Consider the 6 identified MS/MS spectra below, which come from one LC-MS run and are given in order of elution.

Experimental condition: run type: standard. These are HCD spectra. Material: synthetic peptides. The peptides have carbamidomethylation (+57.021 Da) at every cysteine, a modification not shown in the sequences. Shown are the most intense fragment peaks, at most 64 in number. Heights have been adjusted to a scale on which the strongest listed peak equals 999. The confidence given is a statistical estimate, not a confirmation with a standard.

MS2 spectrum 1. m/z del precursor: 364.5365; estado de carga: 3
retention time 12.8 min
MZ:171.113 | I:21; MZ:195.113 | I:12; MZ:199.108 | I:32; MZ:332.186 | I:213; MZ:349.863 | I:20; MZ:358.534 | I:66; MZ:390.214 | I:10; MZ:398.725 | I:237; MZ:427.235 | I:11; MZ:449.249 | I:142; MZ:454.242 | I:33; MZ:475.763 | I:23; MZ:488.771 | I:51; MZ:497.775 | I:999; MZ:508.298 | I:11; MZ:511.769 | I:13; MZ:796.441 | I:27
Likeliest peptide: PPTPSSPRPR
Estimated confidence: 0.90
Mods: none
Chemical formula: C47H78N16O14
Bonds covered: 3 of 9
Order taken from the database: P4-R10
Peak identities:
| m/z | ion |
|---|---|
| 497.775 | y9^2+ |
| 398.725 | y7^2+ |
| 332.186 | y9^3+ |
| 449.249 | y8^2+ |
| 358.534 | prec-H2O^3+ |
| 488.771 | y9-H2O^2+ |
| 199.108 | int. PT |
| 796.441 | y7 |
| 171.113 | int. PT-CO |
| 195.113 | b2 |
| 508.298 | y4-NH3 |
| 390.214 | y7-NH3^2+ |

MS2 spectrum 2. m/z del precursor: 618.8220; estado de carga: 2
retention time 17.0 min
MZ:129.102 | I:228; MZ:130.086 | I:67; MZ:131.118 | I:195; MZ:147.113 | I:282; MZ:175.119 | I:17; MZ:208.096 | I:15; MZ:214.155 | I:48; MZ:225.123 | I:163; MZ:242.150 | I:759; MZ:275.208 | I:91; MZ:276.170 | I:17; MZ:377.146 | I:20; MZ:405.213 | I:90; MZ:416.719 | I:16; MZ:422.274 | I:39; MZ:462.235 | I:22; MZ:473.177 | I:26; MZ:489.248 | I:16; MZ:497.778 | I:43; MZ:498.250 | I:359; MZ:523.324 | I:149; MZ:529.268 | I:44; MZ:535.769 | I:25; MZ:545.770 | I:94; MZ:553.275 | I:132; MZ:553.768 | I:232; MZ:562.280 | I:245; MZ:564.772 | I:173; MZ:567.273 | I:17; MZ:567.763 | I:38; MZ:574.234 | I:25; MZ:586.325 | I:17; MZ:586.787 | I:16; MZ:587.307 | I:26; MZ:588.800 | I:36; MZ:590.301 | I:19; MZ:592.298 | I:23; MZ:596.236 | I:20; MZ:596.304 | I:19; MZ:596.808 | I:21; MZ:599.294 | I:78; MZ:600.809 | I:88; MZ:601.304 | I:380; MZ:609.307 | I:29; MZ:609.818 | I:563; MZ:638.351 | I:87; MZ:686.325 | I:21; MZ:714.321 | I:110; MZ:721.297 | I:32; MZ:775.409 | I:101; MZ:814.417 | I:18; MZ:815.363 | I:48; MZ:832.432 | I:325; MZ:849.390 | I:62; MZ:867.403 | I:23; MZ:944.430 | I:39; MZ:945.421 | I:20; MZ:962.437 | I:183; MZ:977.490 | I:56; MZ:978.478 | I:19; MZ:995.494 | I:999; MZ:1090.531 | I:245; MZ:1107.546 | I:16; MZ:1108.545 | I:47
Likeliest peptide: LQYGHDTFKK
Estimated confidence: 0.99
Mods: none
Chemical formula: C57H85N15O16
Bonds covered: 9 of 9
Order taken from the database: none
Peak identities:
| m/z | ion |
|---|---|
| 995.494 | y8 |
| 242.150 | b2 |
| 609.818 | prec-H2O^2+ |
| 498.250 | y8^2+ |
| 832.432 | y7 |
| 147.113 | y1 |
| 1090.531 | b9 |
| 562.280 | y9^2+ |
| 553.768 | y9-NH3^2+ |
| 129.102 | y1-H2O |
| 962.437 | b8 |
| 225.123 | b2-NH3 |
| 523.324 | y4 |
| 553.275 | y9-H2O^2+ |
| 714.321 | b6 |
| 775.409 | y6 |
| 545.770 | b9^2+ |
| 275.208 | y2 |
| 405.213 | b3 |
| 638.351 | y5 |
| 599.294 | b5 |
| 130.086 | y1-NH3 |
| 977.490 | y8-H2O |
| 214.155 | a2 |
| 815.363 | b7 |
| 422.274 | y3 |
| 944.430 | b8-H2O |
| 473.177 | int. YGHD |
| 462.235 | b4 |
| 686.325 | a6 |
| 814.417 | y7-H2O |
| 276.170 | int. FK |
| 416.719 | y7^2+ |
| 489.248 | y8-H2O^2+ |

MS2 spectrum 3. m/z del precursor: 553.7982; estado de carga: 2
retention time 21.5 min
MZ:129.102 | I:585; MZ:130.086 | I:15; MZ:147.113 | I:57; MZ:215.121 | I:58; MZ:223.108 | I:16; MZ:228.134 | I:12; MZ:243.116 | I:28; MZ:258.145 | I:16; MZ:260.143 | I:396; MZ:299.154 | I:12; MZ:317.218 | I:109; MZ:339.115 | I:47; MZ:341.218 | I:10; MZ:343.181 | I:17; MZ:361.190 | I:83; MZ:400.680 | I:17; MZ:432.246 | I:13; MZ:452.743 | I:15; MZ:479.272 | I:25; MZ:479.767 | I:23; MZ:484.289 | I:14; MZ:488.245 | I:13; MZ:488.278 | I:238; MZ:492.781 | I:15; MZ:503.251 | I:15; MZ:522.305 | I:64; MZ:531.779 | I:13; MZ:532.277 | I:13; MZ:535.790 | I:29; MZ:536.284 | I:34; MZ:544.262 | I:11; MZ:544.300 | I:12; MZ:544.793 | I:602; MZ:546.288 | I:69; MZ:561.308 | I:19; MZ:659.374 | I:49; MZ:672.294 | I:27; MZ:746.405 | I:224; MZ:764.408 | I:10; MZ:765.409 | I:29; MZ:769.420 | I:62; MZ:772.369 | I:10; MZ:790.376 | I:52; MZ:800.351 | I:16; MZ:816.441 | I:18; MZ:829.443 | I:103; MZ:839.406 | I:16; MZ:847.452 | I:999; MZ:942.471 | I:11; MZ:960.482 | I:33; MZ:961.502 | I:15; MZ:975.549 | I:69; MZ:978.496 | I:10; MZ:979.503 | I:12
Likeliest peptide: MKTSLNDGLK
Estimated confidence: 0.99
Mods: none
Chemical formula: C46H83N13O16S
Bonds covered: 8 of 9
Order taken from the database: G8-L9
Peak identities:
| m/z | ion |
|---|---|
| 847.452 | y8 |
| 544.793 | prec-H2O^2+ |
| 129.102 | y1-H2O |
| 260.143 | b2 |
| 488.278 | y9^2+ |
| 746.405 | y7 |
| 317.218 | y3 |
| 829.443 | y8-H2O |
| 361.190 | b3 |
| 975.549 | y9 |
| 546.288 | y5 |
| 147.113 | y1 |
| 790.376 | b7 |
| 659.374 | y6 |
| 960.482 | b9 |
| 243.116 | b2-NH3 |
| 479.272 | y9-H2O^2+ |
| 479.767 | y9-NH3^2+ |
| 561.308 | b5 |
| 343.181 | b3-H2O |
| 130.086 | y1-NH3 |
| 432.246 | y4 |
| 228.134 | int. LN |
| 942.471 | b9-H2O |
| 772.369 | b7-H2O |

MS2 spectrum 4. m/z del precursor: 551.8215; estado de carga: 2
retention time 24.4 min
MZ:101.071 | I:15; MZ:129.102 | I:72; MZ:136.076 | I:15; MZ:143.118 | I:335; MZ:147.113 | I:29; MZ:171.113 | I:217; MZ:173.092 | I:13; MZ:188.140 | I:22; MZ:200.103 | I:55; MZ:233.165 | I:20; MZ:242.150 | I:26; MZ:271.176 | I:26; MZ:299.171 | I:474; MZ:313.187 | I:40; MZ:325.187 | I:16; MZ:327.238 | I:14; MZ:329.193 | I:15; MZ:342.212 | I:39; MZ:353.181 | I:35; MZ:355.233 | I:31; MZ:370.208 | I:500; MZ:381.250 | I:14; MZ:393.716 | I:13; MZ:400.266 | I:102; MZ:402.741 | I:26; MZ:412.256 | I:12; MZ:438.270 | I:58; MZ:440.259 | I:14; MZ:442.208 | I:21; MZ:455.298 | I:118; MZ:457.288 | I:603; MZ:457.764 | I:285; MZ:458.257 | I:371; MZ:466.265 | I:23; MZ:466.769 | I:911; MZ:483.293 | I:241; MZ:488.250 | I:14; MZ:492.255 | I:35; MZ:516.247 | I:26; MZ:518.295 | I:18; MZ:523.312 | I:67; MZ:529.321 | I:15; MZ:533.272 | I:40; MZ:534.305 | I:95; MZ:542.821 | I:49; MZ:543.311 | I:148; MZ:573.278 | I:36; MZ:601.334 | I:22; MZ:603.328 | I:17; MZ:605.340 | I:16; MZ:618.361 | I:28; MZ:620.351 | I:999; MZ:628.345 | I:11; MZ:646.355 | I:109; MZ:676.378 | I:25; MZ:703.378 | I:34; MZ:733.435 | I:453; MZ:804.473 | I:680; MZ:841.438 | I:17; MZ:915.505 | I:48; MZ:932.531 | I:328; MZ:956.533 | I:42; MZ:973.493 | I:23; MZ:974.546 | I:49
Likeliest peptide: GIQALYGPRK
Estimated confidence: 0.99
Mods: none
Chemical formula: C50H83N15O13
Bonds covered: 8 of 9
Order taken from the database: P8-R9
Peak identities:
| m/z | ion |
|---|---|
| 620.351 | y5 |
| 466.769 | y8^2+ |
| 804.473 | y7 |
| 457.288 | y4 |
| 370.208 | b4 |
| 299.171 | b3 |
| 733.435 | y6 |
| 458.257 | y8-NH3^2+ |
| 143.118 | a2 |
| 932.531 | y8 |
| 483.293 | b5 |
| 171.113 | b2 |
| 543.311 | prec-NH3^2+ |
| 455.298 | a5 |
| 646.355 | b6 |
| 400.266 | y3 |
| 129.102 | y1-H2O |
| 523.312 | y9^2+ |
| 200.103 | int. QA |
| 542.821 | prec-H2O^2+ |
| 915.505 | y8-NH3 |
| 956.533 | b9 |
| 313.187 | int. IQA |
| 342.212 | a4 |
| 353.181 | b4-NH3 |
| 703.378 | b7 |
| 147.113 | y1 |
| 618.361 | a6 |
| 271.176 | a3 |
| 402.741 | y7^2+ |
| 242.150 | int. IQ |
| 466.265 | b5-NH3 |
| 603.328 | y5-NH3 |
| 136.076 | immonium Y |
| 101.071 | immonium Q |
| 440.259 | y4-NH3 |
| 628.345 | b6-H2O |

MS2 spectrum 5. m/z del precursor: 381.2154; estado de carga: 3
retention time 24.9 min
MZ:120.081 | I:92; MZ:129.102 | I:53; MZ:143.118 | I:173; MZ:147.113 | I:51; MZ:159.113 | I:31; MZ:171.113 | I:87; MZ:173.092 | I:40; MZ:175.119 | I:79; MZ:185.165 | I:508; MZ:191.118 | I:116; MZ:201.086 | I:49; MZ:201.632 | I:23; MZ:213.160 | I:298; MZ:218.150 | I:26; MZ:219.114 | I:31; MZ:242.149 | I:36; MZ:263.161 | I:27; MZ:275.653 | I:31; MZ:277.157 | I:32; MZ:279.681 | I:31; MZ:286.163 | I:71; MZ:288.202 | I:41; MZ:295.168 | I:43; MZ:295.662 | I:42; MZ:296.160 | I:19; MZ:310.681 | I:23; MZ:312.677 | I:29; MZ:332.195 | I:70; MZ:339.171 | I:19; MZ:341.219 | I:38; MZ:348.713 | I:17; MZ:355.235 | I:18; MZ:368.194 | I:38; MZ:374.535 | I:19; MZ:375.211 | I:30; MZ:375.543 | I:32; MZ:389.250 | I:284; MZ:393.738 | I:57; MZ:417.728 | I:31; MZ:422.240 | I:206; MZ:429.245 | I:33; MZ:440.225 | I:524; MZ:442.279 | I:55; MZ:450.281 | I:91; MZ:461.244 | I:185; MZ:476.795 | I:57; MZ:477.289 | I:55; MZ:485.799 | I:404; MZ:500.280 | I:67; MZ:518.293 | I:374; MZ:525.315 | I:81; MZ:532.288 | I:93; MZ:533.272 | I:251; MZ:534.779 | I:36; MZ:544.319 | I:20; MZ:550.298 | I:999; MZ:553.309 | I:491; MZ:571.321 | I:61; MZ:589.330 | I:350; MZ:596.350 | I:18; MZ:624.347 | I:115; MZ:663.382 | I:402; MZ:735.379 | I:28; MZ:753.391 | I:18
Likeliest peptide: REPGLAETLR
Estimated confidence: 0.99
Mods: none
Chemical formula: C48H84N16O16
Bonds covered: 6 of 9
Order taken from the database: R1-G4
Peak identities:
| m/z | ion |
|---|---|
| 440.225 | b4 |
| 553.309 | b5 |
| 518.293 | y4 |
| 589.330 | y5 |
| 389.250 | y3 |
| 624.347 | b6 |
| 525.315 | a5 |
| 175.119 | y1 |
| 286.163 | y5-H2O^2+ |
| 500.280 | y4-H2O |
| 571.321 | y5-H2O |
| 295.168 | y5^2+ |
| 288.202 | y2 |
| 368.194 | b7-H2O^2+ |
| 242.149 | int. GLA |
| 375.543 | prec-NH3^3+ |
| 277.157 | b5^2+ |
| 375.211 | prec-H2O^3+ |
| 312.677 | b6^2+ |
| 735.379 | b7-H2O |
| 596.350 | a6 |
| 753.391 | b7 |

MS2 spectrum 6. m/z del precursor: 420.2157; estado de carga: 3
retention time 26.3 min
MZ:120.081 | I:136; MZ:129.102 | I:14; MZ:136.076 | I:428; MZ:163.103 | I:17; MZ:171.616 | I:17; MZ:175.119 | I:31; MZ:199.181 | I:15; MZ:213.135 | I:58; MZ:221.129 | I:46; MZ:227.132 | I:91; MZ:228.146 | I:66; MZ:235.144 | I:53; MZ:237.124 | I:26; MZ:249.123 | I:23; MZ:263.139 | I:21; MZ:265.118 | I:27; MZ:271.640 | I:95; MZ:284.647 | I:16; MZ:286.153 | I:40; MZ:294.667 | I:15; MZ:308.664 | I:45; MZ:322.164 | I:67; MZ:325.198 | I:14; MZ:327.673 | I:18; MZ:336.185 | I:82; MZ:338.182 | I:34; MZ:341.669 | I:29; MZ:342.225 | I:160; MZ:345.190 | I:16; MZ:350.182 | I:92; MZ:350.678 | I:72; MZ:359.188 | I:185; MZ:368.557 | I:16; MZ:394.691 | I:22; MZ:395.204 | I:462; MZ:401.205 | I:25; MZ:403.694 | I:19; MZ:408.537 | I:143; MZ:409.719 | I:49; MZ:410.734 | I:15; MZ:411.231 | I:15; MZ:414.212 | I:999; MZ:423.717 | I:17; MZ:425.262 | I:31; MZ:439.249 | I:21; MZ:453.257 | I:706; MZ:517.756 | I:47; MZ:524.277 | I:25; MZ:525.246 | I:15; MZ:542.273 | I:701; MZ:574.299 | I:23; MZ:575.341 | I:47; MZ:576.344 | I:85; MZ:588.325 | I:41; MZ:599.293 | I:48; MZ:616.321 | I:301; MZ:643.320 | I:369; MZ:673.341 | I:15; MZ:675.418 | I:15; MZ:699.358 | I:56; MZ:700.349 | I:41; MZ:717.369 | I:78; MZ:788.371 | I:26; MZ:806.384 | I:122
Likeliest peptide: RAPQYTFGYR
Estimated confidence: 0.99
Mods: none
Chemical formula: C58H83N17O15
Bonds covered: 8 of 9
Order taken from the database: R1-A2
Peak identities:
| m/z | ion |
|---|---|
| 414.212 | prec-H2O^3+ |
| 453.257 | b4 |
| 542.273 | y4 |
| 395.204 | y3 |
| 136.076 | immonium Y |
| 643.320 | y5 |
| 616.321 | b5 |
| 359.188 | b6^2+ |
| 120.081 | immonium F |
| 806.384 | y6 |
| 271.640 | y4^2+ |
| 350.182 | b6-H2O^2+ |
| 227.132 | b4^2+ |
| 717.369 | b6 |
| 350.678 | b6-NH3^2+ |
| 322.164 | y5^2+ |
| 228.146 | b2 |
| 699.358 | b6-H2O |
| 599.293 | b5-NH3 |
| 221.129 | int. TF-CO |
| 308.664 | b5^2+ |
| 588.325 | a5 |
| 338.182 | y2 |
| 425.262 | a4 |
| 175.119 | y1 |
| 265.118 | int. YT |
| 788.371 | y6-H2O |
| 237.124 | int. YT-CO |
| 249.123 | int. TF |
| 394.691 | y6-H2O^2+ |
| 403.694 | y6^2+ |
| 423.717 | b7-H2O^2+ |
| 163.103 | b3^2+ |
| 525.246 | y4-NH3 |
| 325.198 | b3 |